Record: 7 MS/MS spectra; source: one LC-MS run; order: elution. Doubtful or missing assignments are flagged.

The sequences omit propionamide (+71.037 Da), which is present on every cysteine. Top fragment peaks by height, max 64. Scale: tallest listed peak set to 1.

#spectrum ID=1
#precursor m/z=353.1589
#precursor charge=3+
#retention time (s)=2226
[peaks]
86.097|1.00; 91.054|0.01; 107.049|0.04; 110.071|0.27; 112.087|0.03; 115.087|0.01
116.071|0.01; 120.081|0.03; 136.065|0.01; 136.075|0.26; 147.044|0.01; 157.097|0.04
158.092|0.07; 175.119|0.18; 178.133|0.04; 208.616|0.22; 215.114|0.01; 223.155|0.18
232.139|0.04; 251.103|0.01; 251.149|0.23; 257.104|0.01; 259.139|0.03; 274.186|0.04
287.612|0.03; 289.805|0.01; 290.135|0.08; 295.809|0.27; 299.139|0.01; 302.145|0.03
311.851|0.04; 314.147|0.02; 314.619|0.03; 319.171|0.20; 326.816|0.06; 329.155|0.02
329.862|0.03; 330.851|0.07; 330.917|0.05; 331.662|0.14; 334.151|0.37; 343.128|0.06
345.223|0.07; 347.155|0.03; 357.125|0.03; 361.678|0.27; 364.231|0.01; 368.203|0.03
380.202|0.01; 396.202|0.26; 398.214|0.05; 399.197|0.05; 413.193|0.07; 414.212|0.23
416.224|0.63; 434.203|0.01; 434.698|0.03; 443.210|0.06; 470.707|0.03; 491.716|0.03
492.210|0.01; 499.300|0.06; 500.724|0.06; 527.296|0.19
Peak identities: {"L/I immonium": 86.097, "R-NH3 immonium": 112.087, "Y immonium": 136.075, "y1-NH3": 158.092, "y1": 175.119, "y2": 274.186, "y7³⁺": 295.809, "y8³⁺": 334.151, "y3": 345.223, "precursor-H2O³⁺": 347.155, "y6²⁺": 361.678, "y7-H2O²⁺": 434.203, "y7-NH3²⁺": 434.698, "y7²⁺": 443.210, "y8-H2O²⁺": 491.716, "y8-NH3²⁺": 492.210, "y8²⁺": 500.724}
Peptide call: GDYPLEAVR plus a calcium ion in place of two protons (+37.947 Da), site not determined
Posterior probability: 0.90

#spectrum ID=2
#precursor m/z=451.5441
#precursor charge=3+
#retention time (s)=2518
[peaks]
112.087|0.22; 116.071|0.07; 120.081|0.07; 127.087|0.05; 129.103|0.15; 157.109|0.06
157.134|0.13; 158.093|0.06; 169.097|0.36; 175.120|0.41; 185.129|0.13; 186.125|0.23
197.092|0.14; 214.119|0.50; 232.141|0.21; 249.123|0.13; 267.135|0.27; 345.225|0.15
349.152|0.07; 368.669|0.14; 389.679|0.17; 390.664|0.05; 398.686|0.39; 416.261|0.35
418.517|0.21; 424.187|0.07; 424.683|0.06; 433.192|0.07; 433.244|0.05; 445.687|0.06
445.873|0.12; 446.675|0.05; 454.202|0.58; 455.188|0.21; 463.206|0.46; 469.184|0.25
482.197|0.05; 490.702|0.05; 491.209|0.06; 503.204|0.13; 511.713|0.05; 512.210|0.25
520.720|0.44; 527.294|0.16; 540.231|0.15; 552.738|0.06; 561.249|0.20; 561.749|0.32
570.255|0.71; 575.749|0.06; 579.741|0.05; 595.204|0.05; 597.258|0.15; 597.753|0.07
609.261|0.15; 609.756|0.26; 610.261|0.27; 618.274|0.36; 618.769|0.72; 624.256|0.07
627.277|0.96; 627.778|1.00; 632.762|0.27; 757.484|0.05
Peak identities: {"R-NH3 immonium": 112.087, "y1-H2O": 157.109, "AL-CO internal": 157.134, "y1-NH3": 158.093, "y1": 175.120, "AL internal": 185.129, "a2": 186.125, "b2-NH3": 197.092, "b2": 214.119, "y2": 232.141, "y3": 345.225, "y4": 416.261, "precursor-NH3³⁺": 445.873, "y9-H2O²⁺": 454.202, "y9²⁺": 463.206, "y10-H2O²⁺": 511.713, "y10-NH3²⁺": 512.210, "y10²⁺": 520.720, "y5-H2O": 527.294, "y11-H2O²⁺": 561.249, "y11-NH3²⁺": 561.749, "y11²⁺": 570.255, "b5": 595.204, "y12-H2O²⁺": 618.274, "y12-NH3²⁺": 618.769, "y12²⁺": 627.277, "y12²⁺ 13C": 627.778}
Peptide call: VNVDEVGGEALGR and a potassium ion in place of a proton (+37.956 Da), position not fixed by the fragments
Posterior probability: 0.90

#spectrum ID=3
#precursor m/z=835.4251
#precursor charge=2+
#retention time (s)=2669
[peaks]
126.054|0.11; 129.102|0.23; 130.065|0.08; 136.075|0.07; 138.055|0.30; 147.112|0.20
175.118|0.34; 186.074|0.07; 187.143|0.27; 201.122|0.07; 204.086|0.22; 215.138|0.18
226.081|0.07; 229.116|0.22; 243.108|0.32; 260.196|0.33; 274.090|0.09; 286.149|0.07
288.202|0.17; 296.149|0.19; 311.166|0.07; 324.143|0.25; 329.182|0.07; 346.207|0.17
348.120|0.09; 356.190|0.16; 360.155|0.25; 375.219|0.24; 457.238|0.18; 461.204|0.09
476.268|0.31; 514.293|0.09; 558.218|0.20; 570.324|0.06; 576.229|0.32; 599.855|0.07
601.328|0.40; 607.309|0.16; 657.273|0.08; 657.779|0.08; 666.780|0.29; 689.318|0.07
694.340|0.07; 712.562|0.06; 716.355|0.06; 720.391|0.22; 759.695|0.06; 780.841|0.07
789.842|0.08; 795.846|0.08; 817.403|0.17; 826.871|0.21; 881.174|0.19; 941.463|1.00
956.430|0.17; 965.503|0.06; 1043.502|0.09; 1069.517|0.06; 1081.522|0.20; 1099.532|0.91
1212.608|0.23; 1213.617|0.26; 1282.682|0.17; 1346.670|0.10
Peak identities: {"y1": 175.118, "a2": 187.143, "b2": 215.138, "y2": 288.202, "b3-H2O": 311.166, "b3": 329.182, "LNQ internal": 356.190, "b4": 457.238, "y4": 514.293, "b5": 570.324, "y5": 601.328, "y6": 716.355, "y8": 941.463, "y10-H2O": 1081.522, "y10": 1099.532, "y11": 1212.608, "y11 13C": 1213.617}
Peptide call: TLNQLGTPQDSPELR as its M+1 isotope
Posterior probability: 0.85
Elemental formula: C70H117N21O26

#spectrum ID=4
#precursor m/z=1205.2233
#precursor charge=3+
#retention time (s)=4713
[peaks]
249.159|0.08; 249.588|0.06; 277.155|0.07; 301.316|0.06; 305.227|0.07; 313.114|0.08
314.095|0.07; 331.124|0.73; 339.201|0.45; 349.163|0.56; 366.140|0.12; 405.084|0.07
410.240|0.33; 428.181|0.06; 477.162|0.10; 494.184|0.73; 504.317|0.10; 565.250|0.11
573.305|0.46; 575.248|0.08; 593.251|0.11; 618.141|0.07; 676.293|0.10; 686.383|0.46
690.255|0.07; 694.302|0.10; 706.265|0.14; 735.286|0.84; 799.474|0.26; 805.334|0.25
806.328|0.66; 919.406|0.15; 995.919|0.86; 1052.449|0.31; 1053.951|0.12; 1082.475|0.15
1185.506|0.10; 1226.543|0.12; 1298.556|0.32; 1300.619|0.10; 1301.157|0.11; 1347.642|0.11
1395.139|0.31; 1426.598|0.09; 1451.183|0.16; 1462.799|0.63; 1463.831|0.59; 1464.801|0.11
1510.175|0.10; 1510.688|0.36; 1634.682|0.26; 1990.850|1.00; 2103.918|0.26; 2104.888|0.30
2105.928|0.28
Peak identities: {"YI-CO internal": 249.159, "YI internal": 277.155, "b3-H2O": 313.114, "b3-NH3": 314.095, "b3": 331.124, "PIQ internal": 339.201, "y2": 349.163, "PIQA internal": 410.240, "b4-NH3": 477.162, "b4": 494.184, "b5-H2O": 575.248, "b5": 593.251, "b6-H2O": 676.293, "PIQAYI internal": 686.383, "b6": 694.302, "y5": 735.286, "b7-H2O": 805.334, "y6": 806.328, "y7": 919.406, "y17²⁺": 995.919, "y18²⁺": 1052.449, "y8": 1082.475, "y10": 1298.556, "y24²⁺": 1395.139, "y11": 1426.598, "y25-NH3²⁺": 1451.183, "y26²⁺": 1510.175, "y26²⁺ 13C": 1510.688, "y13": 1634.682, "y17": 1990.850, "y18": 2103.918}
Peptide call: NSEYVTEPIQAYIIPSGDAHQSEYIAPCDCR as its M+2 isotope
Posterior probability: 0.99
Elemental formula: C156H235N41O54S2

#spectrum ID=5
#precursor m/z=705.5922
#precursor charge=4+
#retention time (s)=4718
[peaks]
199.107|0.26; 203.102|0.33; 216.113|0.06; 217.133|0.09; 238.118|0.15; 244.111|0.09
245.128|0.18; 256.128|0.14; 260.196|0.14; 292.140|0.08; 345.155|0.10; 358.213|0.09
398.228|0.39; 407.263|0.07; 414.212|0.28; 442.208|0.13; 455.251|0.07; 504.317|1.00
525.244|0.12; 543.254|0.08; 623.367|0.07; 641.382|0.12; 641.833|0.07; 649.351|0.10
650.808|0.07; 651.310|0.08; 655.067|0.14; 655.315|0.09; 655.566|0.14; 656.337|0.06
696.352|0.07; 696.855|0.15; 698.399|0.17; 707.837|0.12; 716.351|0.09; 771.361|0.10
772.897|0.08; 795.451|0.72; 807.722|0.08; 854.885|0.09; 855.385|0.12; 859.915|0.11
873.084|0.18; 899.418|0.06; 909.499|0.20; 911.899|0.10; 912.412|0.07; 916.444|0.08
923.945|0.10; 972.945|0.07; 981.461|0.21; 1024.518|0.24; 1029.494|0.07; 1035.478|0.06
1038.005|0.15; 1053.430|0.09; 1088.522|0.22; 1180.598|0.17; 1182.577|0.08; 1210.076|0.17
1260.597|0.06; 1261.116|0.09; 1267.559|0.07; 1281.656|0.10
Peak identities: -
Peptide call: none found

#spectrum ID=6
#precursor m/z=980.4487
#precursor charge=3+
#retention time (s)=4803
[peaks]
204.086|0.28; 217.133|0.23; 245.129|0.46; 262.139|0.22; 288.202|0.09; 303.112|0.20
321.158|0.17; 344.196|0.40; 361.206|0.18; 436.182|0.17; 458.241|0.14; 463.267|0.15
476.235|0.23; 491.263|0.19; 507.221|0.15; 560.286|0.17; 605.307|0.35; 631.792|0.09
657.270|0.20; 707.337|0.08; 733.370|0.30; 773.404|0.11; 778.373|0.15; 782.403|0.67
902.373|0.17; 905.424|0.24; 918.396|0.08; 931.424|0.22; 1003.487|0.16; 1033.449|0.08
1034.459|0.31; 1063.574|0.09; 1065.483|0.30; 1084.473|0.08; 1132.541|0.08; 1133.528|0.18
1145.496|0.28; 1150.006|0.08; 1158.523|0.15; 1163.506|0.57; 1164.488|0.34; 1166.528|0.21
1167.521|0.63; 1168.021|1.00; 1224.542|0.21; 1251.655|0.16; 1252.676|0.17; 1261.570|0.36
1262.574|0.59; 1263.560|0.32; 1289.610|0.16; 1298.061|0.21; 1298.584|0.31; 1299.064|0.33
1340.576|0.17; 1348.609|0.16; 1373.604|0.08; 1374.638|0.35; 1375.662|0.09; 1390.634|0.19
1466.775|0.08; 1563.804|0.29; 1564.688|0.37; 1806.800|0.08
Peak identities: {"a2": 217.133, "b2": 245.129, "y2": 262.139, "CQ internal": 303.112, "b3": 344.196, "y3": 361.206, "PVFN internal": 458.241, "a4": 463.267, "y4": 476.235, "b4": 491.263, "b5": 605.307, "y11²⁺": 631.792, "PATEEE internal": 657.270, "y6": 733.370, "b7": 773.404, "y8": 905.424, "b9": 1003.487, "y9": 1034.459, "b10": 1132.541, "y10-H2O": 1145.496, "b20-H2O²⁺": 1158.523, "y10": 1163.506, "b20²⁺": 1167.521, "b20²⁺ 13C": 1168.021, "y21²⁺": 1224.542, "b11": 1261.570, "y11": 1262.574, "y22²⁺": 1298.061, "y12-NH3": 1373.604, "b12": 1374.638, "y12": 1390.634, "y13": 1564.688, "y15": 1806.800}
Peptide call: FPVFNPATEEELCQVEEGDKEDVDK as its M+1 isotope
Posterior probability: 0.98
Elemental formula: C127H192N30O48S

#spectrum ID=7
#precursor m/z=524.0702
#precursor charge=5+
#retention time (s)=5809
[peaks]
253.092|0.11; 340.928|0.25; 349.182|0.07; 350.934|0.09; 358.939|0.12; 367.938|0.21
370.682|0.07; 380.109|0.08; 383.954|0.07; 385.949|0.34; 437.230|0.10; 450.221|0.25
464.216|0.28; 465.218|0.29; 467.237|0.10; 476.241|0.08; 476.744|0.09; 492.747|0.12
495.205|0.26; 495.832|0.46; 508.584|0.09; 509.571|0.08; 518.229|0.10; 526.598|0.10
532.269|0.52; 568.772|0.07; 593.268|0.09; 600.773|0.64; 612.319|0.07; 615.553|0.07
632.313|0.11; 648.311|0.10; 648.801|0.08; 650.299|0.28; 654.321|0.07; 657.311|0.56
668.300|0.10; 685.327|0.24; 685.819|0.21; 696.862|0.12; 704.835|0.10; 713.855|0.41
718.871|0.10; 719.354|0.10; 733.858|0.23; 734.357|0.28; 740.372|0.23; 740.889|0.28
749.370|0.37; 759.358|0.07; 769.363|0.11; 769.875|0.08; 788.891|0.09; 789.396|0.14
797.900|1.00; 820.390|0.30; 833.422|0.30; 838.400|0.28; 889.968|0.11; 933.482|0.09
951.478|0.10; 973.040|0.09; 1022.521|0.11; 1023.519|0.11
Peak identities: {"DH internal": 253.092, "b9-H2O²⁺": 467.237, "b9²⁺": 476.241, "b9²⁺ 13C": 476.744, "y11²⁺": 600.773, "b6-H2O": 632.313, "y12-H2O²⁺": 648.311, "y12-NH3²⁺": 648.801, "y12²⁺": 657.311, "y13-H2O²⁺": 704.835, "y13²⁺": 713.855, "b7-H2O": 719.354, "y14-H2O²⁺": 740.372, "y14²⁺": 749.370, "y15-H2O²⁺": 788.891, "y15-NH3²⁺": 789.396, "y15²⁺": 797.900, "b8-H2O": 820.390, "y16²⁺": 833.422, "b8": 838.400, "y17²⁺": 889.968, "b9-H2O": 933.482, "b9": 951.478, "b10": 1022.521, "b10 13C": 1023.519}
Peptide call: AVDHINSTIAPALISSGLSVVEQEK + a calcium ion in place of two protons (+37.947 Da) (site open)
Posterior probability: 0.40

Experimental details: The sample analysed here came from Homo sapiens. Sample details: material: brain tissue, Brodmann area 39; extract: sarkosyl-insoluble fraction; clinical group: Pick's disease. Peptides were generated by digestion with trypsin. The fragmentation method was HCD, and the measurements were made on Q Exactive HF.